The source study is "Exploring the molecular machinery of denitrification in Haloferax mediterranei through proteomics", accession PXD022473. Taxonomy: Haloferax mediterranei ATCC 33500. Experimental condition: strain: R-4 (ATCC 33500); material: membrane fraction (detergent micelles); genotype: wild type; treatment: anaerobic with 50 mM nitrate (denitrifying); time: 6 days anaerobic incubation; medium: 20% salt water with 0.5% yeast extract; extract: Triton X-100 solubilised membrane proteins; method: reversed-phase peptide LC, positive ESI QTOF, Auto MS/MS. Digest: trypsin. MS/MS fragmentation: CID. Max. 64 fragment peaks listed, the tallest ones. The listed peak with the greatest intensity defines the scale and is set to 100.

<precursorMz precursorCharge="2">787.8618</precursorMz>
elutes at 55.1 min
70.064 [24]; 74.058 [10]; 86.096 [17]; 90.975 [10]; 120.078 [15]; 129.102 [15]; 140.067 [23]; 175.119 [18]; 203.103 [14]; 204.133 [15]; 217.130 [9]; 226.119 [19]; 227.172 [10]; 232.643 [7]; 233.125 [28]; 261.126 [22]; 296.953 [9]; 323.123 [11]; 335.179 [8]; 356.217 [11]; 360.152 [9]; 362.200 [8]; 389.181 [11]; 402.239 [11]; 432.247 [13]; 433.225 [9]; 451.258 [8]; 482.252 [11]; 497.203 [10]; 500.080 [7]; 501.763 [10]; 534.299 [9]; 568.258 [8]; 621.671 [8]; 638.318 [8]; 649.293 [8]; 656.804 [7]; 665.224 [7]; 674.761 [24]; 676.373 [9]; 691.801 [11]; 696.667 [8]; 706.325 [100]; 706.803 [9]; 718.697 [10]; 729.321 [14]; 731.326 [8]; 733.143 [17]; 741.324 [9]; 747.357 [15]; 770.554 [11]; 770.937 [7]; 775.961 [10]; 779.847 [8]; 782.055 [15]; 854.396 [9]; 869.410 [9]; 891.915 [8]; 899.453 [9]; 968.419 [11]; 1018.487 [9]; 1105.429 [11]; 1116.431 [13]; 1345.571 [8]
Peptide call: YPQAFNTDFETNK
Conf.: 99%
Elemental formula: C71H99N17O24; Bond coverage: 7 of 12; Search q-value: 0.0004; Source protein: Small ribosomal subunit protein eS17 (rps17E, I3R7F4); Protein positions: 19-31; Neutral mass: 1573.709 Da; Residues the ladder does not order: A4-F5, T7-D8, F9-E10, T11-K13
Annotation: 70.064 imm. P, 120.078 imm. F, 129.102 y1-18, 233.125 a2, 261.126 b2, 362.200 y3, 389.181 b3, 638.318 y5, 649.293 y11-17^2+, 706.325 y12^2+, 854.396 y7, 968.419 y8